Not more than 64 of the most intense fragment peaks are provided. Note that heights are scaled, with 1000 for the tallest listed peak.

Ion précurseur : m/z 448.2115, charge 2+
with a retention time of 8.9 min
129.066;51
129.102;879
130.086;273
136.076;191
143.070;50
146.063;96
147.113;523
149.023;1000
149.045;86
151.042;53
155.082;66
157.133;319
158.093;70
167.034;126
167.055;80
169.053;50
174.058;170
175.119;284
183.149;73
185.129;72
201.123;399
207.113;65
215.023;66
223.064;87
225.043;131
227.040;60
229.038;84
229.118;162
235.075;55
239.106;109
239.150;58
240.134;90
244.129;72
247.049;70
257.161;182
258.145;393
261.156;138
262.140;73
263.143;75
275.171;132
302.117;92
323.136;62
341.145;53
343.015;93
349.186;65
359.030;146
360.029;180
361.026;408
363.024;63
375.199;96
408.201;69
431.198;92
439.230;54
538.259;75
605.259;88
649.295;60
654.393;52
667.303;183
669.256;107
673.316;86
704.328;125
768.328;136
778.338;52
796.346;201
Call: VEEYNNK [0.99]
PTMs: none
Chemical formula: C38H58N10O15
Calculated mass: 894.4083 Da
Error: +0.2 ppm
Matched intensity: 34%
Backbone bonds with an ion: 6 of 6
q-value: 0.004
Protein match: DDB1- and CUL4-associated factor 7 (DCAF7, P61962)
Residues: 40-46
Precursor neutral mass: 894.408 Da
Specificity: one end was not made by the enzyme
Order not shown by the fragments: none
Fragment assignments: 129.102 y1-H2O, 130.086 y1-NH3, 136.076 imm Y, 147.113 y1, 201.123 a2, 229.118 b2, 244.129 y2-NH3, 261.156 y2, 375.199 y3, 538.259 y4, 649.295 y5-H2O, 667.303 y5, 778.338 y6-H2O, 796.346 y6

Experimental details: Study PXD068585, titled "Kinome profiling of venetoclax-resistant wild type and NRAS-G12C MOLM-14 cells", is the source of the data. This one is from Homo sapiens. The sample: strain: MOLM-14; material: cells; genotype: NRAS G12C; extract: multiplexed kinase inhibitor bead enrichment. The digesting enzyme was trypsin. Instrument: Q Exactive HF; fragmentation: HCD.